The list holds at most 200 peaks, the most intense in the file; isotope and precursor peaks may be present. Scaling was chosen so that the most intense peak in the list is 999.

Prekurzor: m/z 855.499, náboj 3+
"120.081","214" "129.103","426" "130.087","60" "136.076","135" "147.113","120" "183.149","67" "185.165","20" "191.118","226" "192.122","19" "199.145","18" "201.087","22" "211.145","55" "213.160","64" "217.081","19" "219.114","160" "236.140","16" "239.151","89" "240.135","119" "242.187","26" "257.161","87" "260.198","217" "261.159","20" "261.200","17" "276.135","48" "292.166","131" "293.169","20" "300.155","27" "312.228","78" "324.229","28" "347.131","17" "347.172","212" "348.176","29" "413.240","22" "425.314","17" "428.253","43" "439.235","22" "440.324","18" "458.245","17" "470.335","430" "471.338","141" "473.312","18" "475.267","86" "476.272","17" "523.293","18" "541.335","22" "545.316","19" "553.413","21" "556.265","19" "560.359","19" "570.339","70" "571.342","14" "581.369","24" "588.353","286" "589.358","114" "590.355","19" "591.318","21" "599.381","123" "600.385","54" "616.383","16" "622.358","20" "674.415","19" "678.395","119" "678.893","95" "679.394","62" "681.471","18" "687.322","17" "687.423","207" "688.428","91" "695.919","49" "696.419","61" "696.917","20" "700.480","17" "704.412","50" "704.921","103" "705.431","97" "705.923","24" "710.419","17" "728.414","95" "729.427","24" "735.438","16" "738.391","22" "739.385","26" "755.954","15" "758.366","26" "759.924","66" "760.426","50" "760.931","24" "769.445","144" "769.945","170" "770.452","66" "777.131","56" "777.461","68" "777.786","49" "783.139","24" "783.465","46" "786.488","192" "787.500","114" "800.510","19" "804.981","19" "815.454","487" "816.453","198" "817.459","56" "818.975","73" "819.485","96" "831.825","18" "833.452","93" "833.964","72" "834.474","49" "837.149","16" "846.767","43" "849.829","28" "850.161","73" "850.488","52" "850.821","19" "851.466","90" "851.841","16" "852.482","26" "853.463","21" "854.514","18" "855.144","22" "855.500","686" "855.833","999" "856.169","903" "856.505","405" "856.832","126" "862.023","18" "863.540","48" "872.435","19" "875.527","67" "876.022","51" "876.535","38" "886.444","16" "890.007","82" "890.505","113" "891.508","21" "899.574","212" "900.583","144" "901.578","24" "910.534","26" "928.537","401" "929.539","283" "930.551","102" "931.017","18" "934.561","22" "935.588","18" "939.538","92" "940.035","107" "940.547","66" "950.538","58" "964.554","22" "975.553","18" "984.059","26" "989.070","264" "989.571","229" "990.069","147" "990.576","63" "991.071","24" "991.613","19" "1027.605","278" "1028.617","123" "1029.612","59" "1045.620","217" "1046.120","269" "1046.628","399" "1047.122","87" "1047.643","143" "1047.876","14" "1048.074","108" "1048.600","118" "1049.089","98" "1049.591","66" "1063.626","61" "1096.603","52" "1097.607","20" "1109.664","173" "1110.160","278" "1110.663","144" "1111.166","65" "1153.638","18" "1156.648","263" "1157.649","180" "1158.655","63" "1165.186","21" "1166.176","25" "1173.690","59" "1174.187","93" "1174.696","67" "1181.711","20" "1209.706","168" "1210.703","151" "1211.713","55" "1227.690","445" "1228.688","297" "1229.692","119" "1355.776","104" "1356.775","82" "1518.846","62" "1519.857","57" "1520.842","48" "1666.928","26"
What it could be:
1. AFQKIVVLFYKAEVLSEEPILK: 99%
PTMs: none
Calculated monoisotopic mass: 2563.4665 Da
Organism: Homo sapiens
Neutral mass: 2563.475 Da
Residues whose order the peaks leave open: none
Fragment assignments: 147.113 = y1 | 260.198 = y2 | 470.335 = y4 | 599.381 = y5 | 728.414 = y6 | 815.454 = y7 | 928.537 = y8 | 1027.605 = y9 | 1156.648 = y10 | 1227.690 = y11 | 1355.776 = y12 | 678.395 = y12++ | 1518.846 = y13 | 759.924 = y13++ | 890.007 = y15++ | 939.538 = y16++ | 989.070 = y17++ | 1045.620 = y18++ | 1109.664 = y19++ | 1173.690 = y20++ | 831.825 = y21+++ | 219.114 = b2 | 347.172 = b3 | 475.267 = b4 | 588.353 = b5 | 687.423 = b6 | 786.488 = b7 | 899.574 = b8 | 1209.706 = b10 | 704.921 = b12++ | 769.445 = b13++ | 818.975 = b14++ | 875.527 = b15++ | 1048.074 = b18++ | 1096.603 = b19++ | 129.103 = y1-H2O | 130.087 = y1-NH3 | 242.187 = y2-H2O | 581.369 = y5-H2O | 910.534 = y8-H2O | 931.017 = y16-NH3++ | 1165.186 = y20-NH3++ | 458.245 = b4-NH3 | 570.339 = b5-H2O | 695.919 = b12-H2O++ | 191.118 = a2 | 560.359 = a5 | 1181.711 = a10 | 849.829 = prec-NH3+++ | 855.500 = prec+++ | 183.149 = int. PI-CO | 185.165 = int. IV-CO | 199.145 = int. VV | 201.087 = int. AE | 211.145 = int. PI | 213.160 = int. IV | 217.081 = int. SE | 257.161 = int. QK | 261.159 = int. LF | 276.135 = int. FQ | 292.166 = int. YK | 300.155 = int. AEV | 312.228 = int. IVV | 324.229 = int. PIL | 413.240 = int. AEVL | 425.314 = int. IVVL | 428.253 = int. KAEV | 439.235 = int. FYK | 440.324 = int. KIVV | 523.293 = int. VLFY | 120.081 = imm F | 136.076 = imm Y | 192.122 = a2 M+1 | 261.200 = y2 M+1 | 293.169 = int. YK M+1 | 348.176 = b3 M+1 | 471.338 = y4 M+1 | 476.272 = b4 M+1 | 571.342 = b5-H2O M+1 | 589.358 = b5 M+1 | 600.385 = y5 M+1 | 678.893 = y12++ M+1 | 679.394 = y12++ M+2 | 688.428 = b6 M+1 | 696.419 = b12-H2O++ M+1 | 696.917 = b12-H2O++ M+2 | 760.426 = y13++ M+1 | 760.931 = y13++ M+2 | 769.945 = b13++ M+1 | 770.452 = b13++ M+2 | 816.453 = y7 M+1 | 817.459 = y7 M+2 | 850.161 = prec-NH3+++ M+1 | 855.833 = prec+++ M+1 | 856.169 = prec+++ M+2 | 856.505 = prec+++ M+3 | 876.022 = b15++ M+1 | 890.505 = y15++ M+1 | 900.583 = b8 M+1 | 901.578 = b8 M+2 | 929.539 = y8 M+1 | 940.035 = y16++ M+1 | 989.571 = y17++ M+1 | 990.069 = y17++ M+2 | 990.576 = y17++ M+3 | 1028.617 = y9 M+1 | 1029.612 = y9 M+2 | 1046.120 = y18++ M+1 | 1046.628 = y18++ M+2 | 1047.122 = y18++ M+3 | 1110.160 = y19++ M+1 | 1110.663 = y19++ M+2 | 1111.166 = y19++ M+3 | 1157.649 = y10 M+1 | 1158.655 = y10 M+2 | 1174.187 = y20++ M+1 | 1174.696 = y20++ M+2 | 1210.703 = b10 M+1 | 1211.713 = b10 M+2 | 1228.688 = y11 M+1 | 1229.692 = y11 M+2 | 1356.775 = y12 M+1 | 1519.857 = y13 M+1

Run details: The biological source of the sample is Homo sapiens. Digestion enzyme: trypsin. Precursor fragmentation: HCD.